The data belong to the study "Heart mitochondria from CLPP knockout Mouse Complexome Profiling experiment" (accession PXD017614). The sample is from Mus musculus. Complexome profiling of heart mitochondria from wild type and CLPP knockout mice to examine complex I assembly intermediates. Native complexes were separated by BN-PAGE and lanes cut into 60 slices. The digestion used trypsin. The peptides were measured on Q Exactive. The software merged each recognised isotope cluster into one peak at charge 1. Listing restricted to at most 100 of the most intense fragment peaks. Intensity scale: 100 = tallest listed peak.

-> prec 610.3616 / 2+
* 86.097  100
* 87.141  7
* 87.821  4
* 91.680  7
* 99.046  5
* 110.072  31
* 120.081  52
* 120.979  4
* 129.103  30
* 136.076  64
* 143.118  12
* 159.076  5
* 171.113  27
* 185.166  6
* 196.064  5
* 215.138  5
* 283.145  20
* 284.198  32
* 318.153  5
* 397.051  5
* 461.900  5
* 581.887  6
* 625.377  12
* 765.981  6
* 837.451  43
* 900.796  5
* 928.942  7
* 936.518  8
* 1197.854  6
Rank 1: GLLVPDHVITR (confidence 90%)
PTMs: none | Monoisotopic mass: 1218.7085 Da | Share of listed intensity explained: 52% | Backbone bonds with an ion: 4 of 10 | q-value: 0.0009 | Protein match: Adenylate kinase 4, mitochondrial (Ak4, Q9WUR9) | Protein positions: 61-71 | Species: Mus musculus | Measured neutral mass: 1218.709 Da | Stretches of unproven order: G1-L2, P5-D6, H7-R11
What each peak is: immonium L/I 86.10, y7 837.45, b3 284.20, immonium H 110.07, b2 171.11, y5 625.38, a2 143.12, y8 936.52, IT internal 215.14